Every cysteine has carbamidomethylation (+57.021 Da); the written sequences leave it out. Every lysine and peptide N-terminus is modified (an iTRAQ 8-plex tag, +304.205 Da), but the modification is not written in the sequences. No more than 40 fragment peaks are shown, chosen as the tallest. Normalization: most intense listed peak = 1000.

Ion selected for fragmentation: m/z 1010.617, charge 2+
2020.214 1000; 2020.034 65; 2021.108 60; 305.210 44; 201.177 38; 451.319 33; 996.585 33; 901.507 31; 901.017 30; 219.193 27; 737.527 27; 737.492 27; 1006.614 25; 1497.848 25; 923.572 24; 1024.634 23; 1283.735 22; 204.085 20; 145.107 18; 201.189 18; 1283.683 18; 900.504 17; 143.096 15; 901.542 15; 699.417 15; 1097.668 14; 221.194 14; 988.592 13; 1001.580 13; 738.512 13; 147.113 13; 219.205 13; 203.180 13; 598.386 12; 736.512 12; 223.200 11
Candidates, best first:
1. KGETPSITFK - very likely, 90%
Modified residues: only the fixed ones
Formula: C71[13C]21H154N21[15N]3O25
Monoisotopic mass: 2019.2133 Da
Matched intensity: 12%
Cleavages seen: 5 of 9
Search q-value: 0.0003
Order not fixed by the main ion series: G2-E3, P5-T8
Assignments:
451.319,y1
598.386,y2
737.527,b1
923.572,b3
996.585,y6
1006.614,b4-18
1024.634,b4
1097.668,y7
1283.735,y9

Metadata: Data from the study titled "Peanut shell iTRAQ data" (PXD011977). Source organism: Arachis hypogaea. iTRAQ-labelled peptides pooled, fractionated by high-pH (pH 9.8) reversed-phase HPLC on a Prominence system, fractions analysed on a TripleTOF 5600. Experimental condition: run type: fraction series; material: shell; extract: high-pH reversed-phase peptide fraction; itraq channels: mixed treatment conditions. The protease used was trypsin. MS used: TripleTOF 5600.